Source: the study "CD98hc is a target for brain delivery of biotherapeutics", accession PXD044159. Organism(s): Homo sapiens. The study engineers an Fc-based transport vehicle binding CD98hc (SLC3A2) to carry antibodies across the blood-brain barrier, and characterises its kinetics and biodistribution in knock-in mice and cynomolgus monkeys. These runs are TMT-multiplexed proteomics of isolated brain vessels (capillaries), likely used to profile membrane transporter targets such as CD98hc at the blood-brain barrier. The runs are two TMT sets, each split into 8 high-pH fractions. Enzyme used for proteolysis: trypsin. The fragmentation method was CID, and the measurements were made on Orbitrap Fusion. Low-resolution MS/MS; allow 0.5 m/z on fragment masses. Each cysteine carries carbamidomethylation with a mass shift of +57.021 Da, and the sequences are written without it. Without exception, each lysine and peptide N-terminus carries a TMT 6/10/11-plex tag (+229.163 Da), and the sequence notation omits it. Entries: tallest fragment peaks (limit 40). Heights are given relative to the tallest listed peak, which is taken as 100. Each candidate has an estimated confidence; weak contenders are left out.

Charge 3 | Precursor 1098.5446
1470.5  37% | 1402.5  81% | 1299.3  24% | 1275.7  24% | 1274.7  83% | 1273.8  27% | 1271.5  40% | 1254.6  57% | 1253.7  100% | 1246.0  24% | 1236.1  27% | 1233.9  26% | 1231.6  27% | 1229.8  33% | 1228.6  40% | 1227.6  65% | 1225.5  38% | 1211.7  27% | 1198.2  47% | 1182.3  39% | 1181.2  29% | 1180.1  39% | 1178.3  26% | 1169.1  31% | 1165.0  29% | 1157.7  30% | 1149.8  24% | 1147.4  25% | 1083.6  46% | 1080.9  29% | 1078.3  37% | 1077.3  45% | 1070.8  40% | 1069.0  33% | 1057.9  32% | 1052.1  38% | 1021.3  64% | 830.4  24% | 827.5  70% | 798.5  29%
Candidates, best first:
* GFP[Oxidation]GPP[Oxidation]GPDGLP[Oxidation]GSMGPP[Oxidation]GTPSVDHGFLVTR, very weak
Peak assignments:
1470.5  37% none | 1402.5  81% none | 1299.3  24% none | 1275.7  24% none | 1274.7  83% none | 1273.8  27% none | 1271.5  40% none | 1254.6  57% b11 13C | 1253.7  100% b11 | 1246.0  24% none | 1236.1  27% none | 1233.9  26% none | 1231.6  27% y25-H2O^2 | 1229.8  33% none | 1228.6  40% y11 13C | 1227.6  65% y11 | 1225.5  38% none | 1211.7  27% none | 1198.2  47% none | 1182.3  39% none | 1181.2  29% none | 1180.1  39% none | 1178.3  26% none | 1169.1  31% none | 1165.0  29% none | 1157.7  30% none | 1149.8  24% none | 1147.4  25% none | 1083.6  46% b9 | 1080.9  29% none | 1078.3  37% none | 1077.3  45% none | 1070.8  40% none | 1069.0  33% none | 1057.9  32% none | 1052.1  38% none | 1021.3  64% y20^2 | 830.4  24% none | 827.5  70% none | 798.5  29% y15^2